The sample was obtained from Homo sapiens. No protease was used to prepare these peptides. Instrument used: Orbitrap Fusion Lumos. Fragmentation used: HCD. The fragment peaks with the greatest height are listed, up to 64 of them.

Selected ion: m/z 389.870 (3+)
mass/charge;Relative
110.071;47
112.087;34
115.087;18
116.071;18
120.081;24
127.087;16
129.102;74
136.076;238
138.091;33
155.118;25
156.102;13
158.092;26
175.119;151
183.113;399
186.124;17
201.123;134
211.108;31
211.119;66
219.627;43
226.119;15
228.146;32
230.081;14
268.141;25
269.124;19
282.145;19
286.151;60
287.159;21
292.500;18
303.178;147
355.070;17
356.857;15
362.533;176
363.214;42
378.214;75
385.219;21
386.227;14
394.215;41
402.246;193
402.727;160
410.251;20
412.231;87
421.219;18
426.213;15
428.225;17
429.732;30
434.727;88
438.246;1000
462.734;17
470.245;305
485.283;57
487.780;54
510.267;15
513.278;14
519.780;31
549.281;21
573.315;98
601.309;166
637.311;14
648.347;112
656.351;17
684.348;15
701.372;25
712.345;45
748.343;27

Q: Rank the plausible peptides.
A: EVARYM[Oxidation]VQR
Est. probability: 99%

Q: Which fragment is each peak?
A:
b4-H2O: 438.25
y7++: 470.25
imm Y: 136.08
y3: 402.25
b5-H2O: 601.31
y6-CH4SO++: 402.73
y1: 175.12
y2: 303.18
a2: 201.12
y5-CH4SO: 648.35
y6++: 434.73
y2-NH3: 286.15
y4-CH4SO: 485.28
y8-CH4SO++: 487.78
y5: 712.35
b4-H2O++: 219.63
imm R-NH3: 112.09
AR internal: 228.15
y8++: 519.78
b2-H2O: 211.11
b6-H2O: 748.34
y1-NH3: 158.09
y4: 549.28
y3-NH3: 385.22
b3-H2O: 282.15
y6-NH3++: 426.21

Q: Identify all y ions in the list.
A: y1, y2, y3, y4, y5, y6, y7 and y8.

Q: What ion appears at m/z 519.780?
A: m/z 519.780 is labelled y8++, which refers to the last 8 residues (VARYMVQR), charge 2+.

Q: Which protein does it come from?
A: Histone-lysine N-methyltransferase EHMT2 (EHMT2, Q96KQ7), residues 732 to 740.